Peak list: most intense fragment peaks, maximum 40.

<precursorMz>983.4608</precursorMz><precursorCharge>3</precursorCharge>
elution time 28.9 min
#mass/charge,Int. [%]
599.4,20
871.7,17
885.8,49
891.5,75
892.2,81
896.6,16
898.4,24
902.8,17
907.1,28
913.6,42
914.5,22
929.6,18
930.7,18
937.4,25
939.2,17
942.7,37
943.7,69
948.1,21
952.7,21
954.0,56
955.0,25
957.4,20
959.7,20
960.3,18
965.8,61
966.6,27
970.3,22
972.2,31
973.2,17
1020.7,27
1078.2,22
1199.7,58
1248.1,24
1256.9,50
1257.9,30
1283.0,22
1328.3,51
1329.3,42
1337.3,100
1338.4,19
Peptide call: YIC[Carbamidomethyl]DNQDTISSKLKEC[Carbamidomethyl]C[Trioxidation]DKPLLEK [35%]
Ion assignments:
m/z 599.4: y5
m/z 891.5: y22^3+ or b7-H2O
m/z 898.4: b15^2+
m/z 913.6: y15^2+
m/z 970.3: y16^2+
m/z 1020.7: y17^2+
m/z 1078.2: y18^2+
m/z 1256.9: y21^2+
m/z 1337.3: b22^2+

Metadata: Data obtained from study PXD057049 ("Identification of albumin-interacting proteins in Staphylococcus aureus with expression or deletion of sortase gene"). Material from Staphylococcus aureus was analysed. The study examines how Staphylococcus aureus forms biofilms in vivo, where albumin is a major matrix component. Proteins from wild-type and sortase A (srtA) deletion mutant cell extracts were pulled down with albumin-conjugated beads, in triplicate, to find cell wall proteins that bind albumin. Sample details: genotype: wild type; treatment: albumin bait; extract: albumin pull-down. Cleaved with trypsin. Instrument and fragmentation method: LTQ Orbitrap Elite, CID. Low-resolution MS/MS; allow 0.5 m/z on fragment masses.